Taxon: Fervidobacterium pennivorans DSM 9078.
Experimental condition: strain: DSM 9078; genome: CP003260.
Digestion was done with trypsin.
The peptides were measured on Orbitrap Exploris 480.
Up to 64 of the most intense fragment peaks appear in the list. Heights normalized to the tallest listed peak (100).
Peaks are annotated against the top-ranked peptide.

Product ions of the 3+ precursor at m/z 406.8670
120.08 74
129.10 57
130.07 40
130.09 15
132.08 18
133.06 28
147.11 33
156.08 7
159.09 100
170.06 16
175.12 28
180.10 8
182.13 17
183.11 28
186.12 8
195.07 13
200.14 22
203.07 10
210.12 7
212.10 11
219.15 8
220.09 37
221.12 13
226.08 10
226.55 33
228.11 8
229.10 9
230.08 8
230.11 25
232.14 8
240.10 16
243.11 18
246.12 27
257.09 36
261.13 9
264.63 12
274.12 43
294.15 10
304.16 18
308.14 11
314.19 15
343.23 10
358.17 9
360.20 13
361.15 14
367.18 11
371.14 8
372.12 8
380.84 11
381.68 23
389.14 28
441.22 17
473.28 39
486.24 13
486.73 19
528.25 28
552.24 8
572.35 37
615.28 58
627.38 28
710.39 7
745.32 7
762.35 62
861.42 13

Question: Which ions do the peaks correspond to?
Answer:
y1: 175.12
y2: 304.16
y3: 441.22
y3++: 221.12
y4: 528.25
y4++: 264.63
y5: 615.28
y5++: 308.14
y6: 762.35
y6++: 381.68
y7: 861.42
b2: 230.11
b3: 358.17
y6-NH3: 745.32
y8-H2O++: 486.24
y8-NH3++: 486.73
b2-H2O: 212.10
imm(F): 120.08

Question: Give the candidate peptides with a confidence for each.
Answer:
* TQQVFSSHER, 0.99